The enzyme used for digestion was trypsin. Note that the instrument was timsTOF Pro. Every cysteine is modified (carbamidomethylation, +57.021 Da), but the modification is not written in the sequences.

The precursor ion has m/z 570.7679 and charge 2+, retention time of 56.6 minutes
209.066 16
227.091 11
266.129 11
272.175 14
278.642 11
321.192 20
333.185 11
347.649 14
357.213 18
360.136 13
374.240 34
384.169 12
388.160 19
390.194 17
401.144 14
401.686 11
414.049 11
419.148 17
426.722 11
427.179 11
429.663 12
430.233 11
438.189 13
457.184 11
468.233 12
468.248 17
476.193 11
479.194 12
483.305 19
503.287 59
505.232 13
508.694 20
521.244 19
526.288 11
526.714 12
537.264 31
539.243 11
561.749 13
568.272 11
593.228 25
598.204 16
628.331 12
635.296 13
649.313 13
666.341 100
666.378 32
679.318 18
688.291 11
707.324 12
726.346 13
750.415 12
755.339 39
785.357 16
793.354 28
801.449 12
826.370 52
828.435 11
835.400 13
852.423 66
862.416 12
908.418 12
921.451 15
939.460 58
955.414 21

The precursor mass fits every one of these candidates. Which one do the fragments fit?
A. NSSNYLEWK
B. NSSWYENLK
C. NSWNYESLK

B fits best.

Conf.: 99%
Ions assigned: {"357.213": "y3-NH3+", "374.240": "y3+", "426.722": "y6++", "457.184": "b4-H2O+", "479.194": "int(WYE)", "503.287": "y4+", "505.232": "y8-NH3++", "649.313": "y5-NH3+", "666.341": "y5+", "835.400": "y6-NH3+", "852.423": "y6+", "921.451": "y7-H2O+", "939.460": "y7+"}